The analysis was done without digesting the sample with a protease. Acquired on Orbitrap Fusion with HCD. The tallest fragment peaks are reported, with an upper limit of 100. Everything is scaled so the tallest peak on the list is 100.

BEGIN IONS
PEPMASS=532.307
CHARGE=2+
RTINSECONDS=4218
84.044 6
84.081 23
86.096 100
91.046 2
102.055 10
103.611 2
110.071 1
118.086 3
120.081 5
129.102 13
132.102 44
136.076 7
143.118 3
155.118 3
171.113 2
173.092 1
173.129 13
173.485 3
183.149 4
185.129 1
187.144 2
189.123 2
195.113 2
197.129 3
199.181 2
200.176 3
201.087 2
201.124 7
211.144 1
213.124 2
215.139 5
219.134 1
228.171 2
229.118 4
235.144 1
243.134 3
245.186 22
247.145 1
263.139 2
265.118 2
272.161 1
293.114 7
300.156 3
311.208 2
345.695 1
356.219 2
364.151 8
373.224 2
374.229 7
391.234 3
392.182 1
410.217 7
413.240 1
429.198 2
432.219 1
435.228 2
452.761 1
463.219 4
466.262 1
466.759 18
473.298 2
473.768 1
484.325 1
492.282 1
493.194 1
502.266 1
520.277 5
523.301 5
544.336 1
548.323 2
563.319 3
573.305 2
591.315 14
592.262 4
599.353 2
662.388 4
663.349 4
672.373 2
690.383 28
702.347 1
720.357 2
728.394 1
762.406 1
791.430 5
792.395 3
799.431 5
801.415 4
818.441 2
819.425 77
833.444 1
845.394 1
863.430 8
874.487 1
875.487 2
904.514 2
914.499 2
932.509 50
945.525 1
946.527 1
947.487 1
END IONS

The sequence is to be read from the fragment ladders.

Taking the precursor at m/z 532.307 with its charge of 2+, we get a neutral mass of 1062.599 Da.

y series, C-terminal residue first, counted from water plus a proton (19.018):
y1 132.102: +113.084 = L/I
y2 245.186: +113.084 = L/I
y3 374.229: +129.043 = E
y4 473.298: +99.069 = V
y5 544.336: +71.038 = A
The whole peptide (MH+) lies 519.27 above the last y ion, matching a gap that this step does not resolve

b ions in order from the N-terminus, measured from a proton (1.007):
b2 228.171: +227.164 = perhaps K + V (order unknown)
b3 391.234: +163.063 = Y
b4 520.277: +129.043 = E
b5 591.315: +71.038 = A
b6 690.383: +99.068 = V
b7 819.425: +129.042 = E
b8 932.509: +113.084 = L/I
Taking water and the last b ion from MH+ leaves 113.09 = L/I

Partial sequence: <gap 227.164>YEAVELL. Each L may be isoleucine.

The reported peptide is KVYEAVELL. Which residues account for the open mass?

KV weighs 227.163, for the gap of 227.164.
The whole peptide comes to 1062.596 Da, against 1062.599 measured.

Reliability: confident, 99%
Identified fragments: y1 (132.10) | y2 (245.19) | y3 (374.23) | y4 (473.30) | y5 (544.34) | b2 (228.17) | b3 (391.23) | b4 (520.28) | b5 (591.32) | b6 (690.38) | b6^2 (345.70) | b7 (819.43) | b7^2 (410.22) | b8 (932.51) | b8^2 (466.76) | y3-H2O (356.22) | b2-NH3 (211.14) | b3-H2O (373.22) | b4-H2O (502.27) | b5-H2O (573.31) | b6-H2O (672.37) | b7-H2O (801.42) | b8-H2O (914.50) | a2 (200.18) | a4 (492.28) | a5 (563.32) | a6 (662.39) | a7 (791.43) | a8 (904.51) | precursor-H2O^2 (523.30) | internal AV-CO (143.12) | internal AV (171.11) | internal EA-CO (173.09) | internal EA (201.09) | internal VE-CO (201.12) | internal EL-CO (215.14) | internal VE (229.12) | internal VY-CO (235.14) | internal EL (243.13) | internal VY (263.14) | internal YE-CO (265.12) | internal YE (293.11) | internal EAV (300.16) | internal YEA (364.15) | internal VYE (392.18) | internal AVEL (413.24) | internal EAVE (429.20) | internal VYEA (463.22) | imm. E-H2O (84.04) | imm. K-NH3 (84.08) | imm. L/I (86.10) | imm. E (102.06) | imm. Y (136.08)